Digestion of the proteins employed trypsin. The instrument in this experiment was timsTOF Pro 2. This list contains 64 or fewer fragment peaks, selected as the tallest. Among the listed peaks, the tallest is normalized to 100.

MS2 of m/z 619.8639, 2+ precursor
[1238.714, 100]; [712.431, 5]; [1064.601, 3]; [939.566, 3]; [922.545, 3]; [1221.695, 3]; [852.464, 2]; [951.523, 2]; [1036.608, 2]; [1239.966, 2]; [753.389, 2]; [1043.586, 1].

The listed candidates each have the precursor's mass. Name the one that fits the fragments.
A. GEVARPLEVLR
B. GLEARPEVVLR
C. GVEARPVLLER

GLEARPEVVLR, candidate B. In terms of matched b and y ions, the counts are 3 for A, 6 for B and 1 for C.

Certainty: firm
Explained peaks: 712.431 [y6] | 753.389 [b7] | 852.464 [b8] | 922.545 [y8-17] | 939.566 [y8] | 951.523 [b9] | 1036.608 [a10] | 1064.601 [b10] | 1238.714 [prec]